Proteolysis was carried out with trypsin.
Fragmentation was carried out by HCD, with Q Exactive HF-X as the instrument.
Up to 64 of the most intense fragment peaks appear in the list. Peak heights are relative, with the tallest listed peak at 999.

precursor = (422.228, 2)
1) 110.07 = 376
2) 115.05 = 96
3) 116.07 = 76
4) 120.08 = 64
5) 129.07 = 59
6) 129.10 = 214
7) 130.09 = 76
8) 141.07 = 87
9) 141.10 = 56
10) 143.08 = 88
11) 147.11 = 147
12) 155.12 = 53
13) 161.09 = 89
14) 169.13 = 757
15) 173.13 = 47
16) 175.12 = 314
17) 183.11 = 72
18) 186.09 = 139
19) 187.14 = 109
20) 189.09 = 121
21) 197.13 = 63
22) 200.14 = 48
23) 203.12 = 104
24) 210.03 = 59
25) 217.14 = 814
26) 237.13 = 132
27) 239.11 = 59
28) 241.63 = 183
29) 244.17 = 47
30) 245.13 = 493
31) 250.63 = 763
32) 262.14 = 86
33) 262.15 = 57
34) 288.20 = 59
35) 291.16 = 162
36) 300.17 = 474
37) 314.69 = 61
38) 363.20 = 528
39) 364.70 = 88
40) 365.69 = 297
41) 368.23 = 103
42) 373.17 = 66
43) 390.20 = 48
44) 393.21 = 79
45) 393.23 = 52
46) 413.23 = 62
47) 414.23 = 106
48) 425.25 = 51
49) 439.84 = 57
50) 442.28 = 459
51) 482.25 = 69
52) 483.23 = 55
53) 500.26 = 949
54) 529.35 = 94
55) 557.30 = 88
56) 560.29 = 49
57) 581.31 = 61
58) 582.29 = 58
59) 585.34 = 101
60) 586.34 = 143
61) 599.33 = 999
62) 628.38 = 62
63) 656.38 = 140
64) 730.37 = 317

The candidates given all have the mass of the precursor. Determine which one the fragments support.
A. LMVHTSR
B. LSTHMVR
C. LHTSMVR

Choice A, LMVHTSR. Count the b and y ions that match: 10 for A, 3 for B and 3 for C.

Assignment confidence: 0.99
Peak assignments: H immonium = 110.07, internal TS-28 = 161.09, y1 = 175.12, internal TS = 189.09, a2 = 217.14, internal VH = 237.13, internal HT = 239.11, y4-18^2+ = 241.63, b2 = 245.13, y4^2+ = 250.63, y2 = 262.15, y5-18^2+ = 291.16, y5^2+ = 300.17, y3 = 363.20, y6^2+ = 365.69, prec-18^2+ = 413.23, y4-18 = 482.25, y4-17 = 483.23, y4 = 500.26, y5-18 = 581.31, y5-17 = 582.29, y5 = 599.33, y6 = 730.37